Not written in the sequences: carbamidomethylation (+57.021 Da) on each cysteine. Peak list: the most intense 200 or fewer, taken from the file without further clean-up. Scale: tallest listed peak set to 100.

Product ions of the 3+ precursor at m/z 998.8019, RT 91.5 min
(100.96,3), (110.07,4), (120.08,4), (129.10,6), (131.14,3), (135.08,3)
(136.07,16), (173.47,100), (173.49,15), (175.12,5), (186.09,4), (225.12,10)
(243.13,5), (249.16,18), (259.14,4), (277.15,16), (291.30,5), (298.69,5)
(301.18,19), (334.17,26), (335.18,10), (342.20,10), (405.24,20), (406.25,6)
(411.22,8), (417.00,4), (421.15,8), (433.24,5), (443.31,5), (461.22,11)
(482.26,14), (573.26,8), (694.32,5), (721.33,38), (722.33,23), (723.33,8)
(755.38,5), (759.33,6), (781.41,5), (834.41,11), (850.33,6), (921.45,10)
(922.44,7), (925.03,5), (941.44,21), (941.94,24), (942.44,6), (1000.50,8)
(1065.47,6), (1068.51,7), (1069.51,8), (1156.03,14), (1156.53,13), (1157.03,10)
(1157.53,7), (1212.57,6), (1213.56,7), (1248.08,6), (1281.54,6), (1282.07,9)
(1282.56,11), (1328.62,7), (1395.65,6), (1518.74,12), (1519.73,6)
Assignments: 301.18 -> y3 +PGK, 461.22 -> y4 +C, 721.33 -> y6 +PY, 834.41 -> y7 +L, 921.45 -> y8 +S, 1068.51 -> y9 +F, 277.15 -> b2 +YL, 334.17 -> b3 +G, 433.24 -> b4 +V, 1395.65 -> b12, 129.10 -> y1-H2O, 259.14 -> b2-H2O, 249.16 -> a2, 405.24 -> a4, 421.15 -> PYC internal, 120.08 -> immonium F, 136.07 -> immonium Y, 335.18 -> b3 M+1, 406.25 -> a4 M+1, 722.33 -> y6 M+1, 723.33 -> y6 M+2, 1069.51 -> y9 M+1
First choice: YLGVPGDKEYCITSDDLFSLPYCPGK
Certainty: good
Alternatives: none close
Elemental formula: C135H200N30O43S2
Calculated mass: 2993.3827 Da
Backbone bonds with an ion: 10 of 25
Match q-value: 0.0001
Protein: thioredoxin-disulfide reductase (NADPH) (ROHU_016128, A0A498NL18)
Protein's organism: Labeo rohita
Observed mass: 2993.384 Da

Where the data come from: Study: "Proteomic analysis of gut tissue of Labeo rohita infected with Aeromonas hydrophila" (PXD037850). Biological source: Labeo rohita. Conditions of this sample: material: intestine tissue; treatment: vehicle (PBS injection); time: 48 hours post infection. Proteins were cut into peptides with trypsin. Fragmentation was carried out by HCD, with Orbitrap Fusion as the instrument.